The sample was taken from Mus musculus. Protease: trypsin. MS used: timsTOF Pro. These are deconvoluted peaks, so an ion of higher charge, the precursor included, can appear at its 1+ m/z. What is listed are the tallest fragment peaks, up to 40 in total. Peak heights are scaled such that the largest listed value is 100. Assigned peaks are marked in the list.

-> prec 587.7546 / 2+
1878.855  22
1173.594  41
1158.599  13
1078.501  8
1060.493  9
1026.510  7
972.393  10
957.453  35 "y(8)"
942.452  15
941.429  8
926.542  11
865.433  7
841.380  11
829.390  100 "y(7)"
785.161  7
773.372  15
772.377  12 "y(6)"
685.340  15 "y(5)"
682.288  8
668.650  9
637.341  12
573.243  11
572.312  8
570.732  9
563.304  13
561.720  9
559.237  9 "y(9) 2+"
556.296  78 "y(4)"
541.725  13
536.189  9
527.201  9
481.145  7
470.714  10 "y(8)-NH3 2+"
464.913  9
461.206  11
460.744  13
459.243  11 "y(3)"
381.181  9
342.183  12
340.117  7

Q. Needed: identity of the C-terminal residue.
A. The residue is arginine (R).

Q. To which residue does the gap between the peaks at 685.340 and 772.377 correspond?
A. A difference of 87.037 is observed; it matches serine (S), residue mass 87.032.

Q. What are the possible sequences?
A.
1. GC[Carbamidomethyl]QGSEPHFR (secure, 99%)

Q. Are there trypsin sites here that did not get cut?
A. Zero missed sites.